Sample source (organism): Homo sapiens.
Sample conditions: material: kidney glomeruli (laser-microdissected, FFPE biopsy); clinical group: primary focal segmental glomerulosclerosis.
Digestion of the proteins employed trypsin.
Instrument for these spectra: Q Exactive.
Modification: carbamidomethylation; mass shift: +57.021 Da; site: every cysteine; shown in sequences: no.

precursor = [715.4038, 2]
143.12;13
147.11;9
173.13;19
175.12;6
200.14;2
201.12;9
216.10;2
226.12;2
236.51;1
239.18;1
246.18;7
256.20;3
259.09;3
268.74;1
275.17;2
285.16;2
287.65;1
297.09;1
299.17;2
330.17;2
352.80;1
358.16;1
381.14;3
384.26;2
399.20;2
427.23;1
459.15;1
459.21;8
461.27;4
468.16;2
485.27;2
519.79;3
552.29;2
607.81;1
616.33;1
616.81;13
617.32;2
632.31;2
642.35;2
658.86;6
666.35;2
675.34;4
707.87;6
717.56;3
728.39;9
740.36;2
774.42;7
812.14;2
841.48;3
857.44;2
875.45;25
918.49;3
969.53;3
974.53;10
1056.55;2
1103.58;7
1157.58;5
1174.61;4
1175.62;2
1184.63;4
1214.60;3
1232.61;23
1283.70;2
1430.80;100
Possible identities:
1. LK(+14.02)QQSELQSQVK [probable, 90%]
Mods: methylation on K2; Chemical formula: C61H108N18O21; Error: -0.4 ppm; Share of listed intensity explained: 19%; Bond coverage: 10 of 11; From protein: Isoform 2 of Nebulette (NEBL, O76041-2); Observed mass: 1428.793 Da; Order not shown by the fragments: S5-E6
Peaks accounted for:
143.12;13 unassigned
147.11;9 y(1)
173.13;19 unassigned
175.12;6 unassigned
200.14;2 unassigned
201.12;9 unassigned
216.10;2 unassigned
226.12;2 unassigned
236.51;1 unassigned
239.18;1 b(2)-NH3
246.18;7 y(2)
256.20;3 b(2)
259.09;3 unassigned
268.74;1 unassigned
275.17;2 unassigned
285.16;2 unassigned
287.65;1 unassigned
297.09;1 unassigned
299.17;2 unassigned
330.17;2 unassigned
352.80;1 unassigned
358.16;1 unassigned
381.14;3 unassigned
384.26;2 b(3)
399.20;2 unassigned
427.23;1 unassigned
459.15;1 unassigned
459.21;8 unassigned
461.27;4 y(4)
468.16;2 unassigned
485.27;2 b(8)^2
519.79;3 b(9)-H2O^2
552.29;2 unassigned
607.81;1 unassigned
616.33;1 unassigned
616.81;13 unassigned
617.32;2 unassigned
632.31;2 unassigned
642.35;2 b(11)^2
658.86;6 y(11)^2
666.35;2 unassigned
675.34;4 unassigned
707.87;6 unassigned
717.56;3 unassigned
728.39;9 b(6)
740.36;2 unassigned
774.42;7 unassigned
812.14;2 unassigned
841.48;3 b(7)
857.44;2 unassigned
875.45;25 unassigned
918.49;3 y(8)
969.53;3 b(8)
974.53;10 unassigned
1056.55;2 b(9)
1103.58;7 unassigned
1157.58;5 y(10)-NH3
1174.61;4 y(10)
1175.62;2 unassigned
1184.63;4 b(10)
1214.60;3 unassigned
1232.61;23 unassigned
1283.70;2 b(11)
1430.80;100 unassigned